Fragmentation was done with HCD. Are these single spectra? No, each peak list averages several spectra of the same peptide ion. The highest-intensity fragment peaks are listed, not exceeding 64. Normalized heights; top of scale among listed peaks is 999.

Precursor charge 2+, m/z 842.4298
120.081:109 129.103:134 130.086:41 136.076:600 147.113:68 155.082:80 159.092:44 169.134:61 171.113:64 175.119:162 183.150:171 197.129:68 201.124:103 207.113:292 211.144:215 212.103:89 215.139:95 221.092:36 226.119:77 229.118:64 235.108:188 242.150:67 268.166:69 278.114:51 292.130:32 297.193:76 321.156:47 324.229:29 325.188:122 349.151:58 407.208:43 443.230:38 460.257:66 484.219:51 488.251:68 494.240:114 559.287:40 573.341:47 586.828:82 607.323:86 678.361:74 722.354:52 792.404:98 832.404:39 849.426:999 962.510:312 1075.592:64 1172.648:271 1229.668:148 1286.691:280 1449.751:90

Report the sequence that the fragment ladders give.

Charge 2+ and m/z 842.4298 put the neutral mass of the precursor at 1682.845 Da.

y ions in order from the C-terminus, measured from water plus a proton (19.018):
y1 175.119: +156.101 = R
y3 407.208: +232.089 = maybe M + T; order not shown
y4 494.240: +87.032 = S
y5 607.323: +113.083 = L/I
y6 678.361: +71.038 = A
y7 792.404: +114.043 = N
y8 849.426: +57.022 = G
y9 962.510: +113.084 = L/I
y10 1075.592: +113.082 = L/I
y11 1172.648: +97.056 = P
y12 1229.668: +57.020 = G
y13 1286.691: +57.023 = G
y14 1449.751: +163.060 = Y
Taking the last y ion from MH+ leaves 234.10 = maybe A + Y, or F + S, or H + P; order not shown

Reading from the N-terminal end, the b series starts at a proton (1.007):
b2 235.108: +234.101 = maybe A + Y, or F + S, or H + P; order not shown
b(n) 722.354: +487.246 = residues not identified by this step

These singly charged ions give only part of the sequence: [gap 234.101]YGGPLLGNALS[gap 232.089]R. L = Leu or Ile.

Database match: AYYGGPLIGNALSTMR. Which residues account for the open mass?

AY weighs 234.100, for the gap of 234.101.
TM weighs 232.088, for the gap of 232.089.
The peptide's calculated mass is 1682.845 Da.

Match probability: 0.99
Fragment matches:
  175.119 y1
  407.208 y3
  494.240 y4
  607.323 y5
  678.361 y6
  792.404 y7
  849.426 y8
  962.510 y9
  1075.592 y10
  1172.648 y11
  586.828 y11++
  1229.668 y12
  1286.691 y13
  1449.751 y14
  235.108 b2
  722.354 b7
  832.404 y8-NH3
  207.113 a2
  155.082 internal GP
  171.113 internal IG
  183.150 internal PL-CO
  201.124 internal LS
  211.144 internal PL
  212.103 internal GGP
  221.092 internal YG
  268.166 internal GPL
  278.114 internal YGG
  324.229 internal PLI
  325.188 internal GGPL
  136.076 Y immonium